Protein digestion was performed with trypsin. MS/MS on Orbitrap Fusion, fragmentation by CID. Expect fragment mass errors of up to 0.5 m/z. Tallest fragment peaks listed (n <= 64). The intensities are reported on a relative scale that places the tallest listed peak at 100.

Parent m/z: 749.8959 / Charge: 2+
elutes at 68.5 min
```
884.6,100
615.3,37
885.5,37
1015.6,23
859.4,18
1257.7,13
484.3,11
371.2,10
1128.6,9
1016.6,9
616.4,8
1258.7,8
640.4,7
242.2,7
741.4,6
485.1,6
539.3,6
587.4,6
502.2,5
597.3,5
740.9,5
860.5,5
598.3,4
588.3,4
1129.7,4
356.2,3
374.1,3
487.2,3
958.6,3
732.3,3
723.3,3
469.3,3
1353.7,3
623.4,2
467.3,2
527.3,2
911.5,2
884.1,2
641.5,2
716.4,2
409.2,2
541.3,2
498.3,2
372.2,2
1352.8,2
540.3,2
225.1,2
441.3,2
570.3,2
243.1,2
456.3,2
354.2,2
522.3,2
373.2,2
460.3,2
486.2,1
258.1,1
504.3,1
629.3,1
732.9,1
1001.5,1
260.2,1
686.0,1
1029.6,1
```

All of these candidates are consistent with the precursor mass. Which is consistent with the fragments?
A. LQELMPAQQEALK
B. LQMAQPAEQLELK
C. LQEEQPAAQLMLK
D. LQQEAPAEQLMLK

A: LQELMPAQQEALK.

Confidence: 0.99
Annotated peaks: {"y8": 884.6, "b5": 615.3, "y8 13C": 885.5, "y9": 1015.6, "y11": 1257.7, "b4": 484.3, "b3": 371.2, "y10": 1128.6, "y9 13C": 1016.6, "b5 13C": 616.4, "y11 13C": 1258.7, "a5": 587.4, "b5-H2O": 597.3, "precursor-H2O++": 740.9, "y5": 588.3, "y10 13C": 1129.7, "b4-NH3": 467.3, "b8": 911.5, "y6": 716.4, "b3 13C": 372.2, "b12": 1352.8, "b2-NH3": 225.1, "y4": 460.3, "y2": 260.2}